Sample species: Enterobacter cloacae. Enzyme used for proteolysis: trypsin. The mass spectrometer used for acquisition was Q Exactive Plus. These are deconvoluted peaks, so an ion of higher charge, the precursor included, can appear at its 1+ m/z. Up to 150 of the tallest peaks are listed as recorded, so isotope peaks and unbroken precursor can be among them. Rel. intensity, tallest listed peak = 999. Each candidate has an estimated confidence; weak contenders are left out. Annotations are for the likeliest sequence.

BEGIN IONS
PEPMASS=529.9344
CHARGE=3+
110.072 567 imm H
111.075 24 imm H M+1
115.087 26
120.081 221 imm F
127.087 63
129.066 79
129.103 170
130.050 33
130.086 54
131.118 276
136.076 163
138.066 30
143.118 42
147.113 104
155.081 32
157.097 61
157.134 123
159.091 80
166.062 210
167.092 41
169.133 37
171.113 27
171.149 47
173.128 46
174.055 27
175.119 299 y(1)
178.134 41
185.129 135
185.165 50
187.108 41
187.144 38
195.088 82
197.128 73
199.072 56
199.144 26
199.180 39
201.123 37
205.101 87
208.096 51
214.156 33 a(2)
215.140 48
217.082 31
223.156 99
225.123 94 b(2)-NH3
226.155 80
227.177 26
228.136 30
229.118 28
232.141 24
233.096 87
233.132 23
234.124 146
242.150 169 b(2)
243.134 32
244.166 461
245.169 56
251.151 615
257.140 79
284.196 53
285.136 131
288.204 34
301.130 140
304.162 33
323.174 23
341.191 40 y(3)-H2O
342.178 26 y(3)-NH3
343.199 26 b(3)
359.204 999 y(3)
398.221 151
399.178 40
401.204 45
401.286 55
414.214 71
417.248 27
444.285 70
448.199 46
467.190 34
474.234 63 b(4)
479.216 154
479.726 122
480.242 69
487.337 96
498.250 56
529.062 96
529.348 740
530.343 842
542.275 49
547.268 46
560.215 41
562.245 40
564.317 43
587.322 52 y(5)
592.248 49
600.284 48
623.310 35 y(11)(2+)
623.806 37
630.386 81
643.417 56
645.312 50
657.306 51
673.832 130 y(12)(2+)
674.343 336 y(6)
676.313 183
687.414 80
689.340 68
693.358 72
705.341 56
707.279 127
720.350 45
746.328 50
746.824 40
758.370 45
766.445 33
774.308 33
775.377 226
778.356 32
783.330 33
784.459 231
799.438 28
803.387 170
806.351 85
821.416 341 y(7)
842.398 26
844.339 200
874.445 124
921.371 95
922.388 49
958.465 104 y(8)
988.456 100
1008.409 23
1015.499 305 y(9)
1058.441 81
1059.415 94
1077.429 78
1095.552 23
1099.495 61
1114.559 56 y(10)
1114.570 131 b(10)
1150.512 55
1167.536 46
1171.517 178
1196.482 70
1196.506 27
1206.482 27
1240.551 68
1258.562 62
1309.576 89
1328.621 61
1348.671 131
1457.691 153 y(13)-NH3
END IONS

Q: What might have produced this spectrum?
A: LQTMVGHFSIDPSR
Certainty: firm, 99%

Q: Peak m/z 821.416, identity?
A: m/z 821.416 corresponds to y(7), i.e. the last 7 residues (FSIDPSR), charge 1+.

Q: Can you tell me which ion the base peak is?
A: m/z 359.204 = y(3); the last 3 residues (PSR), charge 1+.